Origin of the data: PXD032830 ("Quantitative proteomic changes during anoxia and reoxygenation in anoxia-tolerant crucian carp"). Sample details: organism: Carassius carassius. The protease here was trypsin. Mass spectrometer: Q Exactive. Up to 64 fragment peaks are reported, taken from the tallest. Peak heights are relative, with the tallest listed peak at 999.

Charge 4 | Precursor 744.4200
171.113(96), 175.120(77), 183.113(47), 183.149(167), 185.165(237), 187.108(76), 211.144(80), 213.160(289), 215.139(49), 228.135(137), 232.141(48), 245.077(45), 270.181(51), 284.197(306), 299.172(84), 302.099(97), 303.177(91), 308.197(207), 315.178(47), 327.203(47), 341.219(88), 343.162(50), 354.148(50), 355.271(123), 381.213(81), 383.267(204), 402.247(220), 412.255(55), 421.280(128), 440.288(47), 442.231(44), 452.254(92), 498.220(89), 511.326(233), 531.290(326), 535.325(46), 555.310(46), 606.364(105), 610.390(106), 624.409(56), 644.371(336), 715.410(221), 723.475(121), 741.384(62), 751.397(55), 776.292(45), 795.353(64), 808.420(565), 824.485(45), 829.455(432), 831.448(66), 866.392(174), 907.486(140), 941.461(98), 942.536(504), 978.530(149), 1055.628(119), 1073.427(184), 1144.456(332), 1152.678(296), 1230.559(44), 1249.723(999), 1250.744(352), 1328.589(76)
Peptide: IVAVIGAVVDVQFDEGLPPILNALEVAGR
Certainty: near certain
Modified residues: none
Mass error: -1.0 ppm
Share of listed intensity explained: 66%
Bond coverage: 17 of 28
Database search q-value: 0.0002
Assigned peaks: 175.120 y1 | 232.141 y2 | 303.177 y3 | 402.247 y4 | 531.290 y5 | 644.371 y6 | 715.410 y7 | 829.455 y8 | 942.536 y9 | 1055.628 y10 | 1152.678 y11 | 1249.723 y12 | 213.160 b2 | 284.197 b3 | 383.267 b4 | 624.409 b7 | 723.475 b8 | 185.165 a2 | 355.271 a4 | 171.113 int VA | 183.149 int LP-CO | 211.144 int LP | 228.135 int VQ | 245.077 int DE | 270.181 int VAV | 299.172 int LNA | 302.099 int DEG | 308.197 int LPP | 327.203 int GAVV | 341.219 int ILN | 343.162 int DVQ | 412.255 int ILNA | 421.280 int LPPI | 442.231 int VDVQ | 535.325 int PPILN | 606.364 int PPILNA